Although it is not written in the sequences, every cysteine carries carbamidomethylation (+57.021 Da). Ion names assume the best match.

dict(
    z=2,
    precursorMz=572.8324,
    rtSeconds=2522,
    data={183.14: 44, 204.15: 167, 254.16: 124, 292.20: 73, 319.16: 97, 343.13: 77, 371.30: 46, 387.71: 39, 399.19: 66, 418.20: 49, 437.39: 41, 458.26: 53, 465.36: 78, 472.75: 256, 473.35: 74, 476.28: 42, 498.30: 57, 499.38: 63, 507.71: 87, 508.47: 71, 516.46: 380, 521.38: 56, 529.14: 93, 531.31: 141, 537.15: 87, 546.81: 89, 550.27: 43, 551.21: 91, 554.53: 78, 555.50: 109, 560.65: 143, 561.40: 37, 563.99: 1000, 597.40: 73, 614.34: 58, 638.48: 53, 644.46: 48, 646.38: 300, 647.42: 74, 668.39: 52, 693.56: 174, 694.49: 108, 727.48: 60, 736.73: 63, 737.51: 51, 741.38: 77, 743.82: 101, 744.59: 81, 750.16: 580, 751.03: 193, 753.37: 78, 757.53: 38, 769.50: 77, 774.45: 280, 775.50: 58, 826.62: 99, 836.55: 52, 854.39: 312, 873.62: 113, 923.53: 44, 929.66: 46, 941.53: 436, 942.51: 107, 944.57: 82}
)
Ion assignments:
204.15  y2 +GK
319.16  y3 +D
418.20  y4 +V
531.31  y5 +I
646.38  y6 +D
774.45  y7 +K
387.71  y7++
873.62  y8 +V
437.39  y8++
944.57  y9 +A
472.75  y9++
516.46  y10++ +S
371.30  b4
499.38  b5 +K
614.34  b6 +D
727.48  b7 +I
826.62  b8 +V
941.53  b9 +D
183.14  b2-H2O
254.16  b3-H2O
597.40  b6-NH3
923.53  b9-H2O
563.99  parent-H2O++
647.42  y6 isotope
775.50  y7 isotope
942.51  b9 isotope
Interpretation: LSAVKDIVDGK
ID confidence: very high
Modifications: none
Formula: C50H89N13O17
Error: +0.3 ppm
Share of listed intensity explained: 53%
Bonds covered: 9 of 10
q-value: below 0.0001
Protein's organism: Staphylococcus aureus
Neutral mass: 1143.650 Da
Stretches of unproven order: G10-K11

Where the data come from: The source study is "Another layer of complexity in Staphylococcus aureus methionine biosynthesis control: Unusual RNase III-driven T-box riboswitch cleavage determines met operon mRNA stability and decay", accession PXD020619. Sample source (organism): Staphylococcus aureus subsp. aureus str. Newman. The sample was digested using trypsin. Peptides were fragmented with CID. The fragment scans are low resolution (about ±0.5 m/z).